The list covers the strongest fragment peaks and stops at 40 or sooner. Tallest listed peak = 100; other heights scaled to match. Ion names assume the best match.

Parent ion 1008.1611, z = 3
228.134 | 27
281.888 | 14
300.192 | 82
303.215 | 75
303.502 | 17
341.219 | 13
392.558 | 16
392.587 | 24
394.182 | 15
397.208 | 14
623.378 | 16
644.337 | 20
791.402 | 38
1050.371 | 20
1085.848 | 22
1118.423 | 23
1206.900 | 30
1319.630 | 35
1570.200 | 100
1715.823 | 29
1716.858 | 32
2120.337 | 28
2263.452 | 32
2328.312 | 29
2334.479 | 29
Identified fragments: 303.215 [y2], 644.337 [y5], 791.402 [y6], 1319.630 [y10], 1715.823 [y14], 300.192 [b3], 623.378 [b6-NH3], 341.219 [internal ILN], 397.208 [internal PVAE]
Candidates:
1. SVILNLYTC[Carbamidomethyl]DQPVAEWLNDFPEDKR (0.90)
Modified residues: carbamidomethylation on C9
Elemental formula: C135H204N34O43S
Calculated mass: 3021.4542 Da
Precursor error: +2.4 ppm
Matched intensity: 41%
Bonds covered: 6 of 24
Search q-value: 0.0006

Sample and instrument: Material from Schistosoma mansoni was analysed. The sample: material: esophageal fragment; time: adult, 45 days after mouse infection. Digestion of the proteins employed trypsin.